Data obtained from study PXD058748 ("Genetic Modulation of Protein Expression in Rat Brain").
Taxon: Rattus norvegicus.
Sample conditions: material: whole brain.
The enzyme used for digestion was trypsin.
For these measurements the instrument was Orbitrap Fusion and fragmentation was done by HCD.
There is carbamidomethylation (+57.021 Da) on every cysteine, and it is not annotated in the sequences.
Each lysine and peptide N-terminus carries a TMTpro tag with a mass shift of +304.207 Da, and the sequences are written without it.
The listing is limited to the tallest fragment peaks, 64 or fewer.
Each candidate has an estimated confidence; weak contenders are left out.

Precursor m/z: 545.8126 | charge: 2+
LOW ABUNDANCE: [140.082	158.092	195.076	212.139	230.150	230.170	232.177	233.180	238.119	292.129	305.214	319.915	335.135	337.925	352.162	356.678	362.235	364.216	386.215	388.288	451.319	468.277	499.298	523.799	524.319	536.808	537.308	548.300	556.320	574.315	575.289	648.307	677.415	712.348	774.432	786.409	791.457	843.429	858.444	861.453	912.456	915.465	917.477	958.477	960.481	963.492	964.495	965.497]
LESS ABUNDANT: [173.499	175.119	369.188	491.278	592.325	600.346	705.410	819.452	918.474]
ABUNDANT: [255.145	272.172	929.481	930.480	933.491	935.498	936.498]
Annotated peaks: y1 = 175.12; y2 = 272.17; y3 = 386.22; y4 = 499.30; y5 = 600.35; b1 = 362.24; b2 = 491.28; b3 = 592.33; b4 = 705.41; b5 = 819.45; y1-NH3 = 158.09; y2-NH3 = 255.15; y3-NH3 = 369.19; b3-H2O = 574.32; a4 = 677.42; a5 = 791.46; precursor-H2O²⁺ = 536.81; tag ion = 305.21
Call: GETLNPR
P(correct): 0.99
PTMs: only the fixed ones
Mass error: +0.3 ppm
Observed mass: 1089.611 Da
Stretches of unproven order: none